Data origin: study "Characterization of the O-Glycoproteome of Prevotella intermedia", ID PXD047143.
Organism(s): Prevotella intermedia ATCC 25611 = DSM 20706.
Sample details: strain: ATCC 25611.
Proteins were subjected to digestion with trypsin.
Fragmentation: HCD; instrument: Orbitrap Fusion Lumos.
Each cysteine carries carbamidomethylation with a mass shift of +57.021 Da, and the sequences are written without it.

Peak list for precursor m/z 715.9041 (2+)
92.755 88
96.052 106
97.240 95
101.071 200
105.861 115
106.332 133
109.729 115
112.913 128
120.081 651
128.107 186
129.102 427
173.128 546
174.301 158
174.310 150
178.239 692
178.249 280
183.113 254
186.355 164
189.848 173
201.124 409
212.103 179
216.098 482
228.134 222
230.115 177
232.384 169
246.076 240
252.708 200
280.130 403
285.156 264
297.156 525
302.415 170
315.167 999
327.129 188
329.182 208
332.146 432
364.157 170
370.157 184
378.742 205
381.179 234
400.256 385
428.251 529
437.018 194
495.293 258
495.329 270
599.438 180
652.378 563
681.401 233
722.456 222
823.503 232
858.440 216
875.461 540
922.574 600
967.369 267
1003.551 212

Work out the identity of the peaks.
101.071 -> Imm-Q, 120.081 -> Imm-F, 173.128 -> a2, 183.113 -> b2-H2O, 201.124 -> b2, 212.103 -> QT-H2O internal, 216.098 -> TN internal, 228.134 -> NL internal, 230.115 -> QT internal, 280.130 -> y2, 297.156 -> b3-H2O, 315.167 -> b3, 329.182 -> TNL internal, 381.179 -> y3, 400.256 -> a4, 428.251 -> b4, 495.293 -> PGLVQ internal, 823.503 -> b8, 858.440 -> y8-NH3, 875.461 -> y8, 922.574 -> b9, 1003.551 -> y9

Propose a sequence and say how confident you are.
1) VTNLKPGLVQTNF	99%